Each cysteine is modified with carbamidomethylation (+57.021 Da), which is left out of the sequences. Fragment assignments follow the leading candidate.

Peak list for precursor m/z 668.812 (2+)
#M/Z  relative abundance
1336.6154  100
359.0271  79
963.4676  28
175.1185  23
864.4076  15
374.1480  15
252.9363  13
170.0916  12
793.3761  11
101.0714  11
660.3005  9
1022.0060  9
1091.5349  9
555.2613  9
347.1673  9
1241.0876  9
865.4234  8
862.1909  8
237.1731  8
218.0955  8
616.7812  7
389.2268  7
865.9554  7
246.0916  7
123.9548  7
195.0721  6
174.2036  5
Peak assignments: y1 +R at 175.1185, y3 +GD at 347.1673, y5 +AH at 555.2613, y7 +TH at 793.3761, y8 +A at 864.4076, y9 +V at 963.4676, y10 +Q at 1091.5349, b2 +NM at 246.0916, b3 +Q at 374.1480, a2 at 218.0955, precursor-NH3^2 at 660.3005, precursor at 1336.6154, immonium Q at 101.0714
Proposed sequence: NMQVATHAHGDR
P(correct): 0.99
Chemical formula: C53H85N21O18S
Calculated monoisotopic mass: 1335.6102 Da
Explained intensity: 58%
Cleavages seen: 7 of 11
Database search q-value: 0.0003
Neutral mass: 1335.609 Da
Order not fixed by the main ion series: N1-M2, T6-H7, A8-H9, G10-D11

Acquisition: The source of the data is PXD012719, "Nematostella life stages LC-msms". Source species: Nematostella vectensis. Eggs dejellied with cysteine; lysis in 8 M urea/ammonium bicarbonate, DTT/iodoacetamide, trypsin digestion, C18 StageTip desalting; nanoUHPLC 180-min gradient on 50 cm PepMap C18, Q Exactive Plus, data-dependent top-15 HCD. Digest: trypsin. Where isotope peaks gave a fragment's charge, it was converted to its singly charged m/z.